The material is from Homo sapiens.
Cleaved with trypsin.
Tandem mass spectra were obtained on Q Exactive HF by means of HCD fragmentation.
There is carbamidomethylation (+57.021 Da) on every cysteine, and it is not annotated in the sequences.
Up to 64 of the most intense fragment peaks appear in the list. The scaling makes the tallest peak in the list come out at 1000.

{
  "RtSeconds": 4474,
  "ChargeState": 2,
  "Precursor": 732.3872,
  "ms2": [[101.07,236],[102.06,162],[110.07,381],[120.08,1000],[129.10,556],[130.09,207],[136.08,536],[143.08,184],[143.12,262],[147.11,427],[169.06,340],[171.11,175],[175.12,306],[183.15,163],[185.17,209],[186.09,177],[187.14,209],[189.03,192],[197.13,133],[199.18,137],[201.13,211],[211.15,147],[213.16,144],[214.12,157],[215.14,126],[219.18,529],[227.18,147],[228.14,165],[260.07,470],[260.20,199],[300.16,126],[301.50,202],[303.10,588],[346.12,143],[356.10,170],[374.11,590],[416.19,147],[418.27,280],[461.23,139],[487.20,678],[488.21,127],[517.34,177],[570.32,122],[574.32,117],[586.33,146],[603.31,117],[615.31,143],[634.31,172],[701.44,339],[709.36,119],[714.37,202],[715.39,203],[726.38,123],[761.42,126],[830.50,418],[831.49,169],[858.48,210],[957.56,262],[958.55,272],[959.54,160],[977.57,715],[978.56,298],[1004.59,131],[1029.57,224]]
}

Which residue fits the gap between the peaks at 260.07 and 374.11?
The residue matching the gap of 114.04 is asparagine (N), residue mass 114.04.

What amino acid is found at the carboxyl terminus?
Lysine [K].

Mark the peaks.
147.11 y(1) | 260.20 y(2) | 418.27 y(4) | 517.34 y(5) | 830.50 y(8) | 977.57 y(9) | 189.03 b(1) | 260.07 b(2) | 374.11 b(3) | 487.20 b(4) | 129.10 y(1)-H2O | 130.09 y(1)-NH3 | 959.54 y(9)-H2O | 356.10 b(3)-H2O | 346.12 a(3) | 102.06 imm E | 120.08 imm F

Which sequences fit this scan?
[Formyl]-CANLFEALVGTLK
Confidence in the match: very likely
Runners-up: n/a

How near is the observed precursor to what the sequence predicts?
The computed m/z is 732.3818; the error is therefore +7.4 ppm.

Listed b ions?
b1, b2, b3 and b4.